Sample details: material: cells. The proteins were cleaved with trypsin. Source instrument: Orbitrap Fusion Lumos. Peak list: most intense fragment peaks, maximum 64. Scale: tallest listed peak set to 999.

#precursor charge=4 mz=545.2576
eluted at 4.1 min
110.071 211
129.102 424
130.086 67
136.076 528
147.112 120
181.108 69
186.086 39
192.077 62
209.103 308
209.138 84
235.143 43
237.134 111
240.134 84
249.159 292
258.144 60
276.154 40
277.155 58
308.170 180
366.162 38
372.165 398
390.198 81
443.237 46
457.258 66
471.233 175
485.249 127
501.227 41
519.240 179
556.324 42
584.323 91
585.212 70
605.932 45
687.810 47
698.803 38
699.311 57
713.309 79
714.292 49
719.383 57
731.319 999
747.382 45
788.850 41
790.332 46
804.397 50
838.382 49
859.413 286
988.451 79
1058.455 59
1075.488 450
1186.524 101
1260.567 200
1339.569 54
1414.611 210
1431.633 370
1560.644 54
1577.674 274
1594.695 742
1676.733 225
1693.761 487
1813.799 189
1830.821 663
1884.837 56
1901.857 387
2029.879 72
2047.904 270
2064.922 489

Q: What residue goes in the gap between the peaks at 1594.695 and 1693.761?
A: The spacing comes out at 99.066. That corresponds to valine (V), residue mass 99.068.

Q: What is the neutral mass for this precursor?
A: Computed: 2177.001 Da. Method: (m/z − 1.00728) × 4.

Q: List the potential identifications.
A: LYAHVYGNGQSEKPDENEK
ID confidence: 0.99
Other candidates: none

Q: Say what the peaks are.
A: 147.112 y(1) | 276.154 y(2) | 390.198 y(3) | 519.240 y(4) | 731.319 y(6) | 366.162 y(6)++ | 859.413 y(7) | 988.451 y(8) | 1075.488 y(9) | 1260.567 y(11) | 687.810 y(12)++ | 1431.633 y(13) | 1594.695 y(14) | 1693.761 y(15) | 1830.821 y(16) | 1901.857 y(17) | 2064.922 y(18) | 277.155 b(2) | 485.249 b(4) | 584.323 b(5) | 747.382 b(6) | 804.397 b(7) | 129.102 y(1)-H2O | 130.086 y(1)-NH3 | 258.144 y(2)-H2O | 501.227 y(4)-H2O | 713.309 y(6)-H2O | 714.292 y(6)-NH3 | 1058.455 y(9)-NH3 | 1186.524 y(10)-NH3 | 1414.611 y(13)-NH3 | 1577.674 y(14)-NH3 | 788.850 y(14)-H2O++ | 1676.733 y(15)-NH3 | 838.382 y(15)-H2O++ | 1813.799 y(16)-NH3 | 2047.904 y(18)-NH3 | 1884.837 b(17)-H2O | 249.159 a(2) | 457.258 a(4) | 556.324 a(5) | 719.383 a(6) | 181.108 internal-AH-CO | 186.086 internal-GQ | 209.103 internal-AH | 209.138 internal-HV-CO | 237.134 internal-HV | 308.170 internal-AHV | 372.165 internal-YAH | 471.233 internal-YAHV | 585.212 internal-PDENE | 110.071 Imm-H | 136.076 Imm-Y

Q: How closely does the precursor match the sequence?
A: Calculation gives m/z 545.2579, hence an error of -0.6 ppm.